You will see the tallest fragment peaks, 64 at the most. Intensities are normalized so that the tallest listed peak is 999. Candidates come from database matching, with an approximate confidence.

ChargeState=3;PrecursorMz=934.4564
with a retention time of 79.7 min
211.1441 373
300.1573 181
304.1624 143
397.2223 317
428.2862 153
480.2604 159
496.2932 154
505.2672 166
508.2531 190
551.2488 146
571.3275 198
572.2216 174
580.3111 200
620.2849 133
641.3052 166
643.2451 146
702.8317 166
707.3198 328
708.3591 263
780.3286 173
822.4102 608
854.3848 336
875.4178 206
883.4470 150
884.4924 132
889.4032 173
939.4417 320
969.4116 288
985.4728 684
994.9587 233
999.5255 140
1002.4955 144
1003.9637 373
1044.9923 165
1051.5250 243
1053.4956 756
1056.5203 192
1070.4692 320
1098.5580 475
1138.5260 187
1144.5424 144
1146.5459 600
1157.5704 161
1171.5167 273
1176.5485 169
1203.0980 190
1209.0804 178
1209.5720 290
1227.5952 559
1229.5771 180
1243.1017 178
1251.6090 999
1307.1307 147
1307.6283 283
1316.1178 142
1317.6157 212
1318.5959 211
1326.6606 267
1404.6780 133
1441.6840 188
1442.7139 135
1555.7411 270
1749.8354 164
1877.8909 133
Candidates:
1) AVEPLWVEGAGHNDVELYNQYLER [0.99]
Modifications: none
Bonds covered: 18 of 23
Protein: palmitoyl-protein hydrolase (A0A7M7G5F0)
Location: 253-276
Residues whose order the peaks leave open: A1-V2, G9-A10, G11-H12, Y21-L22, E23-R24
Annotated peaks:
211.1441 373 int PL
300.1573 181 b3
304.1624 143 y2
397.2223 317 int PLW
428.2862 153 unknown
480.2604 159 unknown
496.2932 154 int PLWV
505.2672 166 int VELY
508.2531 190 unknown
551.2488 146 unknown
571.3275 198 unknown
572.2216 174 unknown
580.3111 200 y4
620.2849 133 unknown
641.3052 166 unknown
643.2451 146 unknown
702.8317 166 unknown
707.3198 328 unknown
708.3591 263 y5
780.3286 173 unknown
822.4102 608 y6
854.3848 336 unknown
875.4178 206 y14 2+
883.4470 150 unknown
884.4924 132 unknown
889.4032 173 unknown
939.4417 320 y16 2+
969.4116 288 unknown
985.4728 684 y7
994.9587 233 y17-H2O 2+
999.5255 140 unknown
1002.4955 144 unknown
1003.9637 373 y17 2+
1044.9923 165 y18-NH3 2+
1051.5250 243 unknown
1053.4956 756 y18 2+
1056.5203 192 unknown
1070.4692 320 unknown
1098.5580 475 y8
1138.5260 187 unknown
1144.5424 144 unknown
1146.5459 600 y19 2+
1157.5704 161 unknown
1171.5167 273 unknown
1176.5485 169 unknown
1203.0980 190 y20 2+
1209.0804 178 unknown
1209.5720 290 y9-H2O
1227.5952 559 y9
1229.5771 180 unknown
1243.1017 178 y21-NH3 2+
1251.6090 999 y21 2+
1307.1307 147 y22-H2O 2+
1307.6283 283 y22-NH3 2+
1316.1178 142 y22 2+
1317.6157 212 unknown
1318.5959 211 unknown
1326.6606 267 y10
1404.6780 133 unknown
1441.6840 188 y11
1442.7139 135 unknown
1555.7411 270 y12
1749.8354 164 y14
1877.8909 133 y16

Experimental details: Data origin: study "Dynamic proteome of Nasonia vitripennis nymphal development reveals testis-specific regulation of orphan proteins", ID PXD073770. Sample: Nasonia vitripennis. Proteolytic enzyme: trypsin. For these measurements the instrument was Q Exactive HF.